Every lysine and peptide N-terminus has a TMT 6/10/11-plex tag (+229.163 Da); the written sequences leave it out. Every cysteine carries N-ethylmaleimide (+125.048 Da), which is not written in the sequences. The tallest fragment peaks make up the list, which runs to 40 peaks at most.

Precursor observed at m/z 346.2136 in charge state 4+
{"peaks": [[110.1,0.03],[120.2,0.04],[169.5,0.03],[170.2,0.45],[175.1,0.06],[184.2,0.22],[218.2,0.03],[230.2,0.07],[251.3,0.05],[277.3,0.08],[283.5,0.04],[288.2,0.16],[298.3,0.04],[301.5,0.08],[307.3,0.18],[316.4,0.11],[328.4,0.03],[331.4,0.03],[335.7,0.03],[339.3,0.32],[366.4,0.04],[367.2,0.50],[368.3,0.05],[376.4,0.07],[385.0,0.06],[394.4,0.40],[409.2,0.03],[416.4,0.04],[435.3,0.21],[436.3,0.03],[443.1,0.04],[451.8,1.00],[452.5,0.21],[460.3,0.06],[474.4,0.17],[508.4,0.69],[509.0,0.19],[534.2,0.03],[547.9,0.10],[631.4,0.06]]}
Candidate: HLDRPVFLR (prob. 99%)
Share of listed intensity explained: 70% | Backbone bonds with an ion: 7 of 8 | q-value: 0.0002 | Protein: Parafibromin (Cdc73, Q8JZM7) | Protein positions: 505-513 | Organism: Mus musculus | Order taken from the database: P5-V6
Marked peaks:
110.1  imm. H
120.2  imm. F
175.1  y1
184.2  b1^2
288.2  y2
298.3  b3^2
316.4  y5^2
339.3  a1
367.2  b1
368.3  b1 isotope
376.4  b4^2
394.4  y6^2
435.3  y3
436.3  y3 isotope
451.8  y7^2
474.4  b6^2
508.4  y8^2
547.9  b7^2
631.4  y5

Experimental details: The origin of the sample is Mus musculus. Peptides were generated by digestion with trypsin. Mass spectrometer LTQ Orbitrap Velos, fragmentation CID. Expect fragment mass errors of up to 0.5 m/z.